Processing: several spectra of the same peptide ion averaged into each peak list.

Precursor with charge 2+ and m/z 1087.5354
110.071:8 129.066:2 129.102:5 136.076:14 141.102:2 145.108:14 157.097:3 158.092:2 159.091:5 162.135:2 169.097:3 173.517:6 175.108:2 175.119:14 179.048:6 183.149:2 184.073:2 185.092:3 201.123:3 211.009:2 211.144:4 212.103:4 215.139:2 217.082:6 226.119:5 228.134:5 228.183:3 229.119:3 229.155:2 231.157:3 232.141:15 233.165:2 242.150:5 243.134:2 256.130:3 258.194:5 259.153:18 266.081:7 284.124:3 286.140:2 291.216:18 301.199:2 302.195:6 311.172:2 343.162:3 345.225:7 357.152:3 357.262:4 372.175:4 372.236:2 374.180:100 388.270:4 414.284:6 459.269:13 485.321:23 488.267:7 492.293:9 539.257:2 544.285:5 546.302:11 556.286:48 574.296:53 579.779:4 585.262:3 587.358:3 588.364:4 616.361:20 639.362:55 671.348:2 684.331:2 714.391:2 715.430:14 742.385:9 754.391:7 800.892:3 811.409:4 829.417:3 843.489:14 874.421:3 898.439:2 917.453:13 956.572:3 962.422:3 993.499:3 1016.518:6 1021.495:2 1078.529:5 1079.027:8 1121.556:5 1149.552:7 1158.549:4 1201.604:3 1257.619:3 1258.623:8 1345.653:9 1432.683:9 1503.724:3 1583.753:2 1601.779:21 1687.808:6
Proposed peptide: (itraq4)-NDLSPASSGNAVYDFFIGR [0.99]
Mods: an iTRAQ 4-plex tag on the N-terminus; Chemical formula: C94[13C]3H144N25[15N]O31; Theoretical neutral mass: 2173.0562 Da; Intensity explained: 64%; Backbone bonds with an ion: 18 of 18; Residues whose order the peaks leave open: none
Annotation: 374.180 = b2; 639.362 = y5; 574.296 = b4; 556.286 = b4-H2O; 259.153 = b1; 232.141 = y2; 145.108 = cleaved tag; 175.119 = y1; 136.076 = imm(Y); 459.269 = a3; 917.453 = y7; 546.302 = a4; 1432.683 = y13; 742.385 = b6; 492.293 = y4; 1345.653 = y12; 1079.027 = precursor-NH3^2; 1258.623 = y11; 345.225 = y3; 754.391 = y6; 1016.518 = y8; 1687.808 = y16; 544.285 = y9^2; 1078.529 = precursor-H2O^2; 811.409 = b7-H2O; 1158.549 = b11; 231.157 = a1; 256.130 = internal SPA; 229.119 = internal DL; 169.097 = internal PA; 185.092 = internal SP; 829.417 = b7; 1257.619 = b12; 800.892 = y15^2; 1503.724 = y14; 343.162 = internal SPAS; 357.152 = b2-NH3; 1201.604 = y10; 201.123 = internal LS; 157.097 = internal SP-CO; 671.348 = b5; 898.439 = b8-H2O; 141.102 = internal PA-CO; 1583.753 = y15-NH3; 158.092 = y1-NH3; 714.391 = a6

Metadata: The sample was taken from Plasmodium falciparum. The peptide ions were fragmented by HCD.